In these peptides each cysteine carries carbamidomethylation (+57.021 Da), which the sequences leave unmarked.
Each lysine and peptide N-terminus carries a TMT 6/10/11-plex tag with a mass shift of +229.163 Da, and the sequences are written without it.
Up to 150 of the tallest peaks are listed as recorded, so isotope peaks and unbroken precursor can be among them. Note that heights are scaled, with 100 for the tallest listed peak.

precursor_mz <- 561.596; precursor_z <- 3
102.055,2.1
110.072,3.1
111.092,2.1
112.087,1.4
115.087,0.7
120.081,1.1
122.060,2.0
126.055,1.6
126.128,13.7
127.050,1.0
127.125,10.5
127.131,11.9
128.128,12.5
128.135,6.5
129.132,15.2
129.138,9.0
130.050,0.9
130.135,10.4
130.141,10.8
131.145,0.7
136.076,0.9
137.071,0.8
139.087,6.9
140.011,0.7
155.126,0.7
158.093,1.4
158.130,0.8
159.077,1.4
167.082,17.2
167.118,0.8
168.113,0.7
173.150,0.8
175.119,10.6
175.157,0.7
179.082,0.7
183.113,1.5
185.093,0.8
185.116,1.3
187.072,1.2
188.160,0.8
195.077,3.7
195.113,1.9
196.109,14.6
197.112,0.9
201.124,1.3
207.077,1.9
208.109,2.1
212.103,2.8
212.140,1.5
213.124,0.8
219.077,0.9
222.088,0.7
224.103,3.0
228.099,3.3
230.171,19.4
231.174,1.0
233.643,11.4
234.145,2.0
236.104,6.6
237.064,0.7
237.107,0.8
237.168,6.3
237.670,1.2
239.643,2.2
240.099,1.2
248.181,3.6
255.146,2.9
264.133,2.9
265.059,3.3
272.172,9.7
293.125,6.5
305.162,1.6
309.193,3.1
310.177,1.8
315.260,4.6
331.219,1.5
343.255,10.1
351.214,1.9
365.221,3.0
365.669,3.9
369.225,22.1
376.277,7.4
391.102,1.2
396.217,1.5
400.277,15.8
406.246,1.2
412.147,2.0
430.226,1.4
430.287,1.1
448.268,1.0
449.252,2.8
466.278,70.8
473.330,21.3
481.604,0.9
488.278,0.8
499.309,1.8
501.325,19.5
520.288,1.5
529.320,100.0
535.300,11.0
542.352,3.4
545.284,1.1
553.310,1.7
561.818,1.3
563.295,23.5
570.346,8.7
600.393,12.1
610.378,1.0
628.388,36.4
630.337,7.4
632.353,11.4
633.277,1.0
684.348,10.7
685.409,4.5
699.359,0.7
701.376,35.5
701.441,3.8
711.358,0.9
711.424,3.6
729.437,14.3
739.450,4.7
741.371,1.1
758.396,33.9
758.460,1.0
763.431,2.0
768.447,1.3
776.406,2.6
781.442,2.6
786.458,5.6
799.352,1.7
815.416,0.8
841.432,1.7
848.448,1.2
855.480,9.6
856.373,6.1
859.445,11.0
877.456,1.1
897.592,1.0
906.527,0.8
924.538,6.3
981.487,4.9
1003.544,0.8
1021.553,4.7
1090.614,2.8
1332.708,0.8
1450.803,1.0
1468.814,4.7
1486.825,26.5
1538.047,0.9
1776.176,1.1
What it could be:
1. LGEVTGS[Phospho]PS[Phospho]PPPR (0.99)
Formula: C64[13C]4H114N17[15N]O27P2
Precursor neutral mass: 1681.766 Da
Residues the ladder does not order: none
Peaks accounted for: 102.06 (imm(E)), 112.09 (imm(R-NH3)), 126.13 (reporter ion), 127.13 (reporter ion), 127.13 (reporter ion), 128.13 (reporter ion), 128.14 (reporter ion), 129.13 (reporter ion), 129.14 (reporter ion), 130.14 (reporter ion), 130.14 (reporter ion), 131.15 (reporter ion), 158.09 (y1-NH3), 159.08 (internal-TG), 167.12 (internal-PP-CO), 175.12 (y1), 183.11 (internal-VT-H2O), 185.12 (y3++), 187.07 (internal-GE), 195.11 (internal-PP), 201.12 (internal-VT), 230.17 (whole tag), 231.17 (whole tag isotope), 233.64 (y4++), 234.15 (y4++ isotope), 237.06 (internal-S[Phospho]P-CO), 255.15 (y2-NH3), 265.06 (internal-S[Phospho]P), 272.17 (y2), 315.26 (a1), 343.26 (b1), 351.21 (y3-H2O), 365.67 (y6++), 369.23 (y3), 400.28 (b2), 448.27 (y4-H2O), 449.25 (y4-NH3), 466.28 (y4), 501.33 (a3), 529.32 (b3), 535.30 (y5-H3PO4), 600.39 (a4), 610.38 (b4-H2O), 628.39 (b4), 632.35 (y6-H3PO4), 633.28 (y5), 701.44 (a5), 711.42 (b5-H2O), 729.44 (b5), 758.46 (a6), 768.45 (b6-H2O), 786.46 (b6), 799.35 (y7-H3PO4), 855.48 (b7-H3PO4), 856.37 (y8-H3PO4)

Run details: The sample was taken from Homo sapiens. The sample: strain: iPSC line with NKX2-1 GFP and SFTPC tdTomato reporters; material: iPSC-derived alveolar epithelial type 2 cells; genotype: doxycycline-inducible KRAS G12D in AAVS1; extract: phosphopeptide enrichment; tmt mix: doxycycline vs vehicle. enzyme=trypsin. Which instrument? Q Exactive HF-X. The software merged each recognised isotope cluster into one peak at charge 1.